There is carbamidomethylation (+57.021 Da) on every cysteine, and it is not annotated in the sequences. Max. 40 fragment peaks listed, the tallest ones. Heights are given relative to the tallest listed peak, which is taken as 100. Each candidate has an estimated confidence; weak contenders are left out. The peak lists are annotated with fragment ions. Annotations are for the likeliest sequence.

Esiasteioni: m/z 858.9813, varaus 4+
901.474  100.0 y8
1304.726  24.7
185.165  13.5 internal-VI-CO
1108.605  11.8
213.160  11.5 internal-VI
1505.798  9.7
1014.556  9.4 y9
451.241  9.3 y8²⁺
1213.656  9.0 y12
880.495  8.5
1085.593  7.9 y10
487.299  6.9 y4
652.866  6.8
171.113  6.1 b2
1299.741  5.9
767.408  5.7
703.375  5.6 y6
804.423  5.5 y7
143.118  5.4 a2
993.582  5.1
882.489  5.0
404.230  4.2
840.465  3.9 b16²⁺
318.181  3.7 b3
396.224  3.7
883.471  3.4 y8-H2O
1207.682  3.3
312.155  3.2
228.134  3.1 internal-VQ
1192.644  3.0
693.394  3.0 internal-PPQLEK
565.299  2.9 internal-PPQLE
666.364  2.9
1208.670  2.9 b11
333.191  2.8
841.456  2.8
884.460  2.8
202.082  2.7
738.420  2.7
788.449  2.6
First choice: GIFPPQLEKPTMAVIGLVQSLGAAIPTTDLQAR
Probability: 0.90
Close rivals: n/a
Modified residues: none; Error: +3.2 ppm; Explained intensity: 64%; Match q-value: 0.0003; Measured neutral mass: 3431.896 Da; Residues whose order the peaks leave open: G1-I2, P4-T11, M12-G16, L17-L21, G22-A23, T28-D29, L30-R33

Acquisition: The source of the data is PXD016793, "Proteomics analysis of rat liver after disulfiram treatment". The sample was prepared from Rattus norvegicus. Conditions of this sample: strain: Sprague-Dawley; material: liver; treatment: none (standard diet alone); dose: 0 mg/kg body weight; medium: standard diet; time: 12 weeks. The proteins had been digested by trypsin. Acquisition details: instrument Q Exactive, fragmentation HCD.